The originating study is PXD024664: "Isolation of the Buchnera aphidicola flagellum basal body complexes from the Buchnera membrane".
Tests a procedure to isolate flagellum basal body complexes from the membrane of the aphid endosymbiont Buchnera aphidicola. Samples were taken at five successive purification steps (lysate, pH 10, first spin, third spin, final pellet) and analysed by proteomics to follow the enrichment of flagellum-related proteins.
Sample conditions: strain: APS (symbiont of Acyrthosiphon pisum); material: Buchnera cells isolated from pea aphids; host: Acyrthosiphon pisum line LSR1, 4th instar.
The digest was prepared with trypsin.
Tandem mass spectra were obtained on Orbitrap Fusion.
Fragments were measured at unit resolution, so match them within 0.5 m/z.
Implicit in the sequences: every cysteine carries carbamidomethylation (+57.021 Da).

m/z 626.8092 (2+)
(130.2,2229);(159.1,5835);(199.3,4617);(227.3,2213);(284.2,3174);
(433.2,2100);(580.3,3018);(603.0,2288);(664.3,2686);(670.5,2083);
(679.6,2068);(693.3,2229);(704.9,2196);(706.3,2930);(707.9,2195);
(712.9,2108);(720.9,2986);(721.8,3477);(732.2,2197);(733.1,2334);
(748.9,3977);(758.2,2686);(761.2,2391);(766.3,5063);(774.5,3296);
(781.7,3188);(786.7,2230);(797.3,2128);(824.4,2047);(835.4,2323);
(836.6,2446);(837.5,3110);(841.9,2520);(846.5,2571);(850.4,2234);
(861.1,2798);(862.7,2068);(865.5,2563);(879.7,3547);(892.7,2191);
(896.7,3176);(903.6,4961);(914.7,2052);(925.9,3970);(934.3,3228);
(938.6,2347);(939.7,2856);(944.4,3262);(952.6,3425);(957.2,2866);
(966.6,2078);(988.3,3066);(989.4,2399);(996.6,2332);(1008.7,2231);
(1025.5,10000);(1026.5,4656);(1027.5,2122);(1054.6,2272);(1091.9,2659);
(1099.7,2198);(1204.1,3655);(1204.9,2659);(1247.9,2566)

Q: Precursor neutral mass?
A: First m/z − 1.00728, then × 2: 1251.604 Da.

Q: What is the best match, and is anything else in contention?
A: WNSVWFANTK - 99%

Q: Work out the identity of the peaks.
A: y1-17 130.2 | b2-17 284.2 | y4 433.2 | y5 580.3 | y6 766.3 | y7 865.5 | y8 952.6

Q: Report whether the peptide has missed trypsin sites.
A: None were missed.

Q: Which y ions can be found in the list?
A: y4, y5, y6, y7 and y8.